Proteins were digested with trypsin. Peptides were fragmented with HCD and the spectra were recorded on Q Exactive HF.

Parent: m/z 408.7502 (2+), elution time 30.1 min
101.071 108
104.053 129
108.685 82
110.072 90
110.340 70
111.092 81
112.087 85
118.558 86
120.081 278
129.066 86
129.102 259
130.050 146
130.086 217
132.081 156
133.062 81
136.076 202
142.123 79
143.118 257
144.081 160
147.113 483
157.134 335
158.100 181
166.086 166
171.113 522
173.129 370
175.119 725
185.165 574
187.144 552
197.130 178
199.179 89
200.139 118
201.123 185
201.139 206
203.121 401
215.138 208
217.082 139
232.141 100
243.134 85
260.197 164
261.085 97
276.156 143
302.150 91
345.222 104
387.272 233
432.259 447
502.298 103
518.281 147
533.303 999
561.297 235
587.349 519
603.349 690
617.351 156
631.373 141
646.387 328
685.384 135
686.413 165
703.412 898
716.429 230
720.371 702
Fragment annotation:
175.119	y1 +R
232.141	y2 +G
345.222	y3 +I
432.259	y4 +S
533.303	y5 +T
646.387	y6 +L
703.412	y7 +G
171.113	b2 +LG
143.118	a2
112.087	immonium R-17
Best candidate: LGLTSIGR
Confidence in the match: very high, 99%
Alternative assignments: none close
Monoisotopic mass: 815.4865 Da | Precursor mass error: -0.8 ppm | Bond coverage: 7 of 7 | Residues the ladder does not order: none